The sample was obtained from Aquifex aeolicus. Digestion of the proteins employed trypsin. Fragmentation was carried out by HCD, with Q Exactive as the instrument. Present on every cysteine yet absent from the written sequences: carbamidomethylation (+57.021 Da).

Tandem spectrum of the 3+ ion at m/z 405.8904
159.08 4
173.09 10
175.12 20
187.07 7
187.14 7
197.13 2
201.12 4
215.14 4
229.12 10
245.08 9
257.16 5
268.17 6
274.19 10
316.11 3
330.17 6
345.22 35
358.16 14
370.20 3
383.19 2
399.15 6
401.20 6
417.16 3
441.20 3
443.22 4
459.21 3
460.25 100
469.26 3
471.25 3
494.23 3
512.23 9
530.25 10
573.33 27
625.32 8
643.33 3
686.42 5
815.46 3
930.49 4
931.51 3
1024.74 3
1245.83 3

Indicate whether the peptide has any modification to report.
No modification to report.

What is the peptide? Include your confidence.
  ATLDELIDAVR (0.99)

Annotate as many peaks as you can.
- 175.12: y1 +R
- 274.19: y2 +V
- 345.22: y3 +A
- 460.25: y4 +D
- 573.33: y5 +I
- 686.42: y6 +L
- 815.46: y7 +E
- 930.49: y8 +D
- 173.09: b2 +AT
- 401.20: b4 +LD
- 530.25: b5 +E
- 643.33: b6 +L
- 257.16: y2-17
- 443.22: y4-17
- 268.17: b3-18
- 512.23: b5-18
- 625.32: b6-18
- 159.08: internal DA-28
- 187.07: internal DA
- 187.14: internal TL-28
- 197.13: internal TL-18
- 201.12: internal LD-28
- 215.14: internal TL
- 229.12: internal LD
- 245.08: internal DE
- 330.17: internal TLD
- 358.16: internal LDE
- 459.21: internal TLDE
- 471.25: internal LDEL

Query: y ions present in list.
y1, y2, y3, y4, y5, y6, y7 and y8.